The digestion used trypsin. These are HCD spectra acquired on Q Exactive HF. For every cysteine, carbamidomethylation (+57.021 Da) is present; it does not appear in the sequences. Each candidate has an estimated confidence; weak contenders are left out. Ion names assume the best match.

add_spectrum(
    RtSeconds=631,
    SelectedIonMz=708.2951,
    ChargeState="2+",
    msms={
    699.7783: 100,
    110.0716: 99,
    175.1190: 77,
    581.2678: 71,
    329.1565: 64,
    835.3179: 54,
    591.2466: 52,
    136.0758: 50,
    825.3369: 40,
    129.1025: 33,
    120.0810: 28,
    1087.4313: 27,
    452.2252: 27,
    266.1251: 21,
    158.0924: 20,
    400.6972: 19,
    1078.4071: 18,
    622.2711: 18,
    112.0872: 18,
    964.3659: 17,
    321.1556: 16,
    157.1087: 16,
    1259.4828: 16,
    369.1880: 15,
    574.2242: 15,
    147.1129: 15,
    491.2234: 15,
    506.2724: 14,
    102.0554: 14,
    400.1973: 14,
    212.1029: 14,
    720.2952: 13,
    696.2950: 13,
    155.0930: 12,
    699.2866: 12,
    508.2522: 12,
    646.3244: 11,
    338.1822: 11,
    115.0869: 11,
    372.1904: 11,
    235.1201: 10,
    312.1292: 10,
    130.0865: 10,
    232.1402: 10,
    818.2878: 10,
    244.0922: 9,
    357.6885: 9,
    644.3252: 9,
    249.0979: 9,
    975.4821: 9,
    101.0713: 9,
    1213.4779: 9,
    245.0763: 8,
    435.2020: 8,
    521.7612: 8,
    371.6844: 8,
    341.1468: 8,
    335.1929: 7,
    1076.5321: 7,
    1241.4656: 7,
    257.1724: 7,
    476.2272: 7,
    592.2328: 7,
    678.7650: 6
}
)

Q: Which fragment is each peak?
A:
699.7783  precursor-NH3++
175.1190  y1
581.2678  y4
329.1565  b3
835.3179  b7
591.2466  b5
136.0758  imm Y
825.3369  y6
120.0810  imm F
1087.4313  y8
452.2252  y3
158.0924  y1-NH3
1078.4071  b9
112.0872  imm R-NH3
964.3659  b8
321.1556  y2-NH3
157.1087  y1-H2O
1259.4828  y10
574.2242  b5-NH3
102.0554  imm E
720.2952  b6
696.2950  y5
699.2866  precursor-H2O++
338.1822  y2
312.1292  b3-NH3
818.2878  b7-NH3
244.0922  int EN
1213.4779  a10
245.0763  int DE
435.2020  y3-NH3
1241.4656  b10
476.2272  b4

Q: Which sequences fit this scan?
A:
1) RGDFDEDENYR - 99%

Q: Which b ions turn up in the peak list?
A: b3, b4, b5, b6, b7, b8, b9 and b10.